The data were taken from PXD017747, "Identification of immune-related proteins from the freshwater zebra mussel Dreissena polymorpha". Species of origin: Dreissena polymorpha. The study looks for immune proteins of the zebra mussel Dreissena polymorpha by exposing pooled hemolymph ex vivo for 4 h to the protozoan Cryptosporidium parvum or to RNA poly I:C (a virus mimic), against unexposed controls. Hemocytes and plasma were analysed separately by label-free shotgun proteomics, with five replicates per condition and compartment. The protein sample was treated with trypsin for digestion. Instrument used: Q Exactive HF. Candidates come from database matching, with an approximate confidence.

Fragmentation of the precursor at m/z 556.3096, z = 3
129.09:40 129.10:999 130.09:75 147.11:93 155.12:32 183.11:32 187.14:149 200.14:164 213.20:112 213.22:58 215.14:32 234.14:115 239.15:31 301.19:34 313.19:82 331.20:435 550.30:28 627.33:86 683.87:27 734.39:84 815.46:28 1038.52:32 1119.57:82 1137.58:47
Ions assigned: 147.11 -> y1 +K | 234.14 -> y2 +S | 331.20 -> y3 +P | 815.46 -> y7 | 627.33 -> y11^2 | 683.87 -> y12^2 +L | 734.39 -> y13^2 +T | 200.14 -> b2 +AK | 301.19 -> b3 +T | 129.10 -> y1-H2O | 130.09 -> y1-NH3 | 313.19 -> y3-H2O | 183.11 -> b2-NH3 | 550.30 -> parent-H2O^3 | 187.14 -> internal TL-CO | 215.14 -> internal TL
Candidate sequences:
1. AKTLAETHQEKVPSK - 99%
PTMs: none | Matched intensity: 85% | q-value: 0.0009 | Observed mass: 1665.907 Da | Residues the ladder does not order: A1-K2, A5-H8, Q9-V12